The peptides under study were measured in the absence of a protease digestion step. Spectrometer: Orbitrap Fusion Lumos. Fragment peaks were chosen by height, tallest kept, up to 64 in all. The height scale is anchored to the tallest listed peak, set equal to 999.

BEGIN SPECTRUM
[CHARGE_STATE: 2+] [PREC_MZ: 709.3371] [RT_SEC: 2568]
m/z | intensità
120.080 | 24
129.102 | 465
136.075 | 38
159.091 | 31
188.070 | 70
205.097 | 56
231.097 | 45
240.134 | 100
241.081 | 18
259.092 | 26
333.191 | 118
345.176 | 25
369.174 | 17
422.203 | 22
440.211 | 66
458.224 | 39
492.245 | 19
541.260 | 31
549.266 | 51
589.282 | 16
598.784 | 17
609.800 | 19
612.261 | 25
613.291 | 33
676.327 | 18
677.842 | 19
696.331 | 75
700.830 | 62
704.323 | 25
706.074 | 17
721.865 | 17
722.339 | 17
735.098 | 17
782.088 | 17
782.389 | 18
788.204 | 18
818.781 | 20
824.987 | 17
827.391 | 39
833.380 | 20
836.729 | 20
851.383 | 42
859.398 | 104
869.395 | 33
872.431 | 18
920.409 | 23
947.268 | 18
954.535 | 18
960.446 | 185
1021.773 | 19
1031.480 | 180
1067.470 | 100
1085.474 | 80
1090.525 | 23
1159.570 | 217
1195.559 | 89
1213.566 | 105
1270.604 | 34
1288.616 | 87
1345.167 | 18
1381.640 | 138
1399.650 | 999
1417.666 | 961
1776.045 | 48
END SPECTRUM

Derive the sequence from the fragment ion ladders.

With a charge of 2+, the precursor at m/z 709.3371 amounts to 1416.660 Da as a neutral molecule.

y series from the C-terminal end, starting value H2O + H+ (19.018):
y1 205.097: +186.079 = W
y2 333.191: +128.094 = K
y4 549.266: +216.075 = a mass that would fit C + L/I, or D + T, or E + S
y5 696.331: +147.065 = F
y6 859.398: +163.067 = Y
y7 960.446: +101.048 = T
y8 1031.480: +71.034 = A
y9 1159.570: +128.090 = K
y10 1288.616: +129.046 = E
From the last y ion up to MH+: 129.05 = E

The b series goes from the N-terminus, and its starting value is a proton (1.007):
b2 259.092: +258.085 = a mass that would fit E + E
b4 458.224: +199.132 = a mass that would fit A + K
b6 722.339: +264.115 = a mass that would fit T + Y
b7 869.395: +147.056 = F
b9 1085.474: +216.079 = a mass that would fit C + L/I, or D + T, or E + S
b10 1213.566: +128.092 = K
Step from the final b ion to the whole peptide (MH+ - H2O): 186.09 = W

That gives EEKATYF[216.079]KW; these steps do not settle the rest.

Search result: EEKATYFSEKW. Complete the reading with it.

216.079 Da is SE, whose residues add up to 216.075.
The whole peptide comes to 1416.656 Da, against 1416.660 measured.

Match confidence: 0.99
Peak assignments: 205.097 = y1 +W, 333.191 = y2 +K, 549.266 = y4 +SE, 696.331 = y5 +F, 859.398 = y6 +Y, 960.446 = y7 +T, 1031.480 = y8 +A, 1159.570 = y9 +K, 1288.616 = y10 +E, 259.092 = b2 +EE, 458.224 = b4 +KA, 722.339 = b6 +TY, 869.395 = b7 +F, 1085.474 = b9 +SE, 1213.566 = b10 +K, 1270.604 = y10-H2O, 241.081 = b2-H2O, 369.174 = b3-H2O, 440.211 = b4-H2O, 541.260 = b5-H2O, 704.323 = b6-H2O, 851.383 = b7-H2O, 1067.470 = b9-H2O, 1195.559 = b10-H2O, 231.097 = a2, 1417.666 = parent, 345.176 = int SEK, 492.245 = int FSEK, 120.080 = immonium F, 136.075 = immonium Y, 159.091 = immonium W